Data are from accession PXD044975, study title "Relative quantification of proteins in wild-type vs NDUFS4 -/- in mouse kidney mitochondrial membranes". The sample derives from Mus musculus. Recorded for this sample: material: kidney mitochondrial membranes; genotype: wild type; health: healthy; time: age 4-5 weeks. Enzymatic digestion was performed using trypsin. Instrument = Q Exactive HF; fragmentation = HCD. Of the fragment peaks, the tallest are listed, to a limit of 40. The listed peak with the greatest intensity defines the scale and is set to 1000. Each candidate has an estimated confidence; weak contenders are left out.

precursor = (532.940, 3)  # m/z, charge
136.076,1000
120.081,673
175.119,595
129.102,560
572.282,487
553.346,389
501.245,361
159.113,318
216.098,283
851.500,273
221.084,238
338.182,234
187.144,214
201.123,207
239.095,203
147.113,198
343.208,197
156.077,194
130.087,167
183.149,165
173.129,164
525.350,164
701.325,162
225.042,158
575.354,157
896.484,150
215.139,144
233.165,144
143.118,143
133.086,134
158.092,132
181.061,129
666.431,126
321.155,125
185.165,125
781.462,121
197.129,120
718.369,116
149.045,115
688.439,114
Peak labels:
175.119 → y1
338.182 → y2
501.245 → y3
572.282 → y4
701.325 → y5
343.208 → b3
553.346 → b5
666.431 → b6
781.462 → b7
896.484 → b8
158.092 → y1-NH3
321.155 → y2-NH3
159.113 → a2
525.350 → a5
136.076 → immonium Y
Putative peptide: SVRPLLDDEAYYR, 0.99
Formula: C71H109N19O23
Monoisotopic mass: 1595.7944 Da
Explained intensity: 47%
Bond coverage: 9 of 12
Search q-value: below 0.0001
Protein's organism: Mus musculus
Peptide ends: one end was not made by the enzyme